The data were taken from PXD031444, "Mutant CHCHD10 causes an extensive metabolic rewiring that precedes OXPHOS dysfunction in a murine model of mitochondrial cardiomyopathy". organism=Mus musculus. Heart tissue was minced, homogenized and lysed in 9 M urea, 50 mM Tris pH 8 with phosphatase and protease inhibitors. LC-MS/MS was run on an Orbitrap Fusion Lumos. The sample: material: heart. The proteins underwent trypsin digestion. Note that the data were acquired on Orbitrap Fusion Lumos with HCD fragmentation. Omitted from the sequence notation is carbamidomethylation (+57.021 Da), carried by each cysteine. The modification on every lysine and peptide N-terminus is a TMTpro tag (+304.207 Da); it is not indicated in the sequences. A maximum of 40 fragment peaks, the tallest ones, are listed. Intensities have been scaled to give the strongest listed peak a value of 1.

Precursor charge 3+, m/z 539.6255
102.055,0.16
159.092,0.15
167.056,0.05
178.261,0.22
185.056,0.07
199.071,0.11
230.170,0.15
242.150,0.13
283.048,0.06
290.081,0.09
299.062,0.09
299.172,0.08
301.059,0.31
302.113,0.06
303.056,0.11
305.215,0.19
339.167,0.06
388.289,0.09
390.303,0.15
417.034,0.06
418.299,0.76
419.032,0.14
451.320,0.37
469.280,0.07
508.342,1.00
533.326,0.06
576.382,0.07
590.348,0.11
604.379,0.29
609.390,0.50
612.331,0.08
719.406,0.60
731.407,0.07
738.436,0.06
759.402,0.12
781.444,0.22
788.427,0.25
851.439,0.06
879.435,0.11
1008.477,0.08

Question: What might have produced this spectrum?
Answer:
1. LWDCETGK (prob. 99%)

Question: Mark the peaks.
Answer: y(2) = 508.342, b(1) = 418.299, b(3) = 719.406, y(3) = 609.390, y(1) = 451.320, b(2) = 604.379, cleaved tag = 305.215, imm. E = 102.055, a(1) = 390.303, imm. W = 159.092, b(4) = 879.435, internal CE = 290.081, b(5) = 1008.477, a(2) = 576.382, a(4) = 851.439, internal WD = 302.113, y(4) = 738.436

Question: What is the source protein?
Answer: Eukaryotic translation initiation factor 3 subunit I (Eif3i, Q9QZD9), residues 78 to 85.

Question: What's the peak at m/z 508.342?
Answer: The identity of the m/z 508.342 peak is y(2): the last 2 residues (GK), charge 1+.